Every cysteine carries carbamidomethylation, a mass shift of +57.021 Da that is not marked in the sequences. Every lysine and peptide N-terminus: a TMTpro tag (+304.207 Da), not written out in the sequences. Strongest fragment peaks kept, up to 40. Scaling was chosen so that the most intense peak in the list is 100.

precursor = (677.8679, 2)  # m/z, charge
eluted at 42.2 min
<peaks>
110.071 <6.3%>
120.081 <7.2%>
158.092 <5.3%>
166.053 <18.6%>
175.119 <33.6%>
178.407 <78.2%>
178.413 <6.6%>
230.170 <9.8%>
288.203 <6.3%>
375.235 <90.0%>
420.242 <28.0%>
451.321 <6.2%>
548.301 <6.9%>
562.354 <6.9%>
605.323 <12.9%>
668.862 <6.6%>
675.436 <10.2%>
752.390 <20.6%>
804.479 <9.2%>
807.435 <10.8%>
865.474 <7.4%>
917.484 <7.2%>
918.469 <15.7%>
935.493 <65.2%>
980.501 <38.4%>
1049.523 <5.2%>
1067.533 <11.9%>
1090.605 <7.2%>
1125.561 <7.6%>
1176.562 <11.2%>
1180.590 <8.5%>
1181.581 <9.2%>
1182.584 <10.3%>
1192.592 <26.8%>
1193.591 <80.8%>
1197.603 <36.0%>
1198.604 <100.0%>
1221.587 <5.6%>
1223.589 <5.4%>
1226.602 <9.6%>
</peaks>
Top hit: DQGFLDSLR [99%]
Modified residues: only the fixed ones
Calculated monoisotopic mass: 1353.7213 Da
Precursor error: -0.1 ppm
Intensity explained: 45%
Cleavages seen: 8 of 8
Protein match: AP-2 complex subunit beta (AP2B1, P63010)
Position in protein: 158-166
Precursor neutral mass: 1353.721 Da
Peptide ends: one end was not made by the enzyme
Residues whose order the peaks leave open: none
Fragment matches:
120.081 → imm. F
158.092 → y(1)-NH3
175.119 → y(1)
288.203 → y(2)
375.235 → y(3)
420.242 → b(1)
548.301 → b(2)
605.323 → b(3)
668.862 → parent-H2O++
752.390 → b(4)
807.435 → y(7)
865.474 → b(5)
917.484 → y(8)-H2O
918.469 → y(8)-NH3
935.493 → y(8)
980.501 → b(6)
1049.523 → b(7)-H2O
1067.533 → b(7)

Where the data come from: Species: Homo sapiens. The sample: strain: HCT116; material: cell lysate; extract: soluble fraction after 48-58 °C heat gradient; multiplexed treatments: water control, O-acetyl-ADP-ribose, ADP-ribose, nicotinamide, NAD, AMP (1 mM each). Enzyme used for proteolysis: trypsin. Tandem mass spectra were obtained on Orbitrap Fusion Lumos by means of HCD fragmentation.